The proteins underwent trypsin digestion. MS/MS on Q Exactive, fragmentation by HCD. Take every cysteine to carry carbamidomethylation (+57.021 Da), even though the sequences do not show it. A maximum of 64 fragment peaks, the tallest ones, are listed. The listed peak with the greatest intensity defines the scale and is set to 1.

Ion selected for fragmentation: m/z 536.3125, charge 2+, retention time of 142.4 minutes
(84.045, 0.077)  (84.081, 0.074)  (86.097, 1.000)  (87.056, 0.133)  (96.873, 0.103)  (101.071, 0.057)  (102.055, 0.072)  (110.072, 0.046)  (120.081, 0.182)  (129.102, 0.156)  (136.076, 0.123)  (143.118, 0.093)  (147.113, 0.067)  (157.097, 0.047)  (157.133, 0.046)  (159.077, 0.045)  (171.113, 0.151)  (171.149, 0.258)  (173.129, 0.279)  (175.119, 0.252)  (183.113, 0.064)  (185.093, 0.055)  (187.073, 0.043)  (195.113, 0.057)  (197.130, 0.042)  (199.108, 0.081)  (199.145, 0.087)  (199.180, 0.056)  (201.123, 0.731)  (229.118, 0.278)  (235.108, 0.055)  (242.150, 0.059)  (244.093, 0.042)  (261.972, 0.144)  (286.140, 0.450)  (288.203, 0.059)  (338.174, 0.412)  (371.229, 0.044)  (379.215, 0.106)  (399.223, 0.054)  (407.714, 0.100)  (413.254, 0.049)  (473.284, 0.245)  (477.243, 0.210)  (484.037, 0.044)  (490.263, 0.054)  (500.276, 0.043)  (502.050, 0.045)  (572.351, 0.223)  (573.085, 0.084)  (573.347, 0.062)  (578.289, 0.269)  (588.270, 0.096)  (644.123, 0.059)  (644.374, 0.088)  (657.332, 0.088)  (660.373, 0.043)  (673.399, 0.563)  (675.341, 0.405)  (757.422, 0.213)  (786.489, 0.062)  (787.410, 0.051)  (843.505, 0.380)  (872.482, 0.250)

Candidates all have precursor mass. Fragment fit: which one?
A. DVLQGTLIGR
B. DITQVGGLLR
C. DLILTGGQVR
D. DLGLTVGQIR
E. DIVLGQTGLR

Result: D, DLGLTVGQIR.

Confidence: 0.99
Peaks accounted for:
- imm(L/I), 86.097
- a2+, 201.123
- y6+, 673.399
- b3+, 286.140
- y8+, 843.505
- b2+, 229.118
- y1+, 175.119
- y4+, 473.284
- y5+, 572.351
- VG-CO internal, 129.102
- LG internal, 171.113
- LG-CO internal, 143.118
- imm(Q-NH3), 84.045
- y7+, 786.489
- y2+, 288.203
- QI internal, 242.150
- imm(Q), 101.071
- b4+, 399.223
- y8-H2O++, 413.254
- VG internal, 157.097
- a4+, 371.229
- b5+, 500.276